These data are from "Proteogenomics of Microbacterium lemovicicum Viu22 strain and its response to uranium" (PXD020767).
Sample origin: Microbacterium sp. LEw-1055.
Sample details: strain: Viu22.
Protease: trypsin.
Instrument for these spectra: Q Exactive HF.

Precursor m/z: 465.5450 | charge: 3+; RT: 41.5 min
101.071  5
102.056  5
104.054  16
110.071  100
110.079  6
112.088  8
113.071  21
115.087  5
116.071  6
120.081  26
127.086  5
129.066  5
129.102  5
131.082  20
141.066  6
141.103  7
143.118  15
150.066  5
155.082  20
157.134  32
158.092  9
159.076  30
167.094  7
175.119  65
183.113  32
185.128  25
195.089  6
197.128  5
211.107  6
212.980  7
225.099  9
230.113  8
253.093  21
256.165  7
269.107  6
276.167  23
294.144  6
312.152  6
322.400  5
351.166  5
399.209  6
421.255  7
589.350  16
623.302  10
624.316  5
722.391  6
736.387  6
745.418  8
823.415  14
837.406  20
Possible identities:
- TGMMHDTAEFVR	probable
Monoisotopic mass: 1393.6119 Da; Precursor mass error: +0.9 ppm; Explained intensity: 50%; Cleavages seen: 4 of 11; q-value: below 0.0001; Observed mass: 1393.613 Da; Stretches of unproven order: T1-G2, M3-H5, D6-E9, F10-V11
Fragment ions:
110.07,immonium H
175.12,y1
159.08,b2
120.08,immonium F
253.09,internal HD
837.41,y7
131.08,a2
104.05,immonium M
158.09,y1-NH3
225.10,internal HD-CO
112.09,immonium R-NH3
421.26,y3
269.11,internal MH
141.07,b2-H2O
102.06,immonium E